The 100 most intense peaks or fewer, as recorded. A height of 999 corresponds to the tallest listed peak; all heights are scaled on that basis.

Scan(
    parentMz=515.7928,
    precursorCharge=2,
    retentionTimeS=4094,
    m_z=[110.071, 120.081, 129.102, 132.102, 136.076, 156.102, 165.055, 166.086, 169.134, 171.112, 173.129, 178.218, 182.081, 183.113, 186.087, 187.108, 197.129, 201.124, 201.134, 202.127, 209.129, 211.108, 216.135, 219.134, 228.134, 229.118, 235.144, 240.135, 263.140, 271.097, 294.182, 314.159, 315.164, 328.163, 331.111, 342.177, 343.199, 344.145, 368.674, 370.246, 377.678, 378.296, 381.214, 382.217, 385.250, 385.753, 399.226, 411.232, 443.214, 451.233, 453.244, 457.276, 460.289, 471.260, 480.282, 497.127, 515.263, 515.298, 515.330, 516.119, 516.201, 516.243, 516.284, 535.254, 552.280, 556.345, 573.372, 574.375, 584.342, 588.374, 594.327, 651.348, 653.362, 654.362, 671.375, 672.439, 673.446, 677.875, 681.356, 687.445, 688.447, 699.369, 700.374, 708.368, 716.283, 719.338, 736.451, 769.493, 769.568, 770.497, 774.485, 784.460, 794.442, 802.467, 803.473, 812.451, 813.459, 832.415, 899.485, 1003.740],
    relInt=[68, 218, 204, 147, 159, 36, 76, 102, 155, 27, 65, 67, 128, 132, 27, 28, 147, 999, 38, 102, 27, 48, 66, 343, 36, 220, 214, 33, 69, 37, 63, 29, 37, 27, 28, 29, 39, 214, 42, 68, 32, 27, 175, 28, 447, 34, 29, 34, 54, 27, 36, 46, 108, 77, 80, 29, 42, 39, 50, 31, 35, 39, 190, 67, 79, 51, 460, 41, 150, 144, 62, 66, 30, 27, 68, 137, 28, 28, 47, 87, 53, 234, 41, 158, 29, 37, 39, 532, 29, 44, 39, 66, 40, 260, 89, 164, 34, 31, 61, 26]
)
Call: DLDVKQISL - 99%
Elemental formula: C45H79N11O16 | Calculated mass: 1029.5706 Da | Intensity explained: 38% | Cleavages seen: 6 of 8 | Taxon: Homo sapiens
Annotated peaks: a2 at 201.12; y2 at 219.13; y7 at 802.47; b6 at 699.37; b2 at 229.12; b3 at 344.15; b7 at 812.45; y1 at 132.10; y5 at 588.37; a2 isotope at 202.13; y7 isotope at 803.47; y6 at 687.45; int DVKQ at 471.26; int KQI at 370.25; a6 at 671.38; y7-H2O at 784.46; b8 at 899.49; b4 at 443.21; y6 isotope at 688.45; b2-H2O at 211.11; b6-H2O at 681.36; int KQIS at 457.28; b6 isotope at 700.37; b7-H2O at 794.44; int DVK at 343.20; b7 isotope at 813.46

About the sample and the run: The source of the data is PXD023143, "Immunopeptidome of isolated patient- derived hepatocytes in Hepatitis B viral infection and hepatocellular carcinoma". Material from Homo sapiens was analysed. Sample conditions: extract: HLA-I bound peptides (immunoprecipitation). Protease digestion: not performed. How were the spectra acquired? On Orbitrap Fusion Lumos, using HCD.